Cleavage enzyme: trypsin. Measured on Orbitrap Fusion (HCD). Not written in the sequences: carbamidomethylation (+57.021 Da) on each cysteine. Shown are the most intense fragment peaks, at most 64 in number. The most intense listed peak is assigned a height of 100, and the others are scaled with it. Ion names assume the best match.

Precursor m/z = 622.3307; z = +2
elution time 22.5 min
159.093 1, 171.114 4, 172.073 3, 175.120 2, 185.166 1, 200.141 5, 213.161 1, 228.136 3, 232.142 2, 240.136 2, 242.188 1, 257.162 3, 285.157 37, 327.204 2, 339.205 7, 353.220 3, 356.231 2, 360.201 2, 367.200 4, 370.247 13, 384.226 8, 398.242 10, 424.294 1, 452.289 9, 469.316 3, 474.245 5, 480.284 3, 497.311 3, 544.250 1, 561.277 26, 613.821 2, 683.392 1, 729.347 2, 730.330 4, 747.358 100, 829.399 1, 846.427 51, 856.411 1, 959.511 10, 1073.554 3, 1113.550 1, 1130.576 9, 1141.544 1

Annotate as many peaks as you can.
159.09 (imm(W)) | 171.11 (b(2)) | 172.07 (int(GN)) | 175.12 (y(1)) | 185.17 (int(LV-CO)) | 200.14 (int(NL-CO)) | 213.16 (int(LV)) | 228.14 (int(NL)) | 232.14 (y(2)) | 257.16 (a(3)) | 285.16 (b(3)) | 327.20 (int(NLV)) | 360.20 (y(3)) | 370.25 (a(4)) | 384.23 (int(GNLV)) | 398.24 (b(4)) | 469.32 (a(5)) | 474.25 (y(4)) | 480.28 (b(5)-NH3) | 497.31 (b(5)) | 544.25 (y(5)-NH3) | 561.28 (y(5)) | 613.82 (p-NH3^2) | 683.39 (b(6)) | 729.35 (y(6)-H2O) | 730.33 (y(6)-NH3) | 747.36 (y(6)) | 829.40 (y(7)-NH3) | 846.43 (y(7)) | 959.51 (y(8)) | 1073.55 (y(9)) | 1113.55 (y(10)-NH3) | 1130.58 (y(10))

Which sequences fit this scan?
{"IGNLVWSNQGR": "very high, 99%"}

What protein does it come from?
Putative outer membrane protein (OMP) (KSMBR1_1628, Q1PZX1, Kuenenia stuttgartiensis), residues 250 to 260 (not unique: other genes encoding it, 1).

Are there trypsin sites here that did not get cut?
Missed cleavages: none.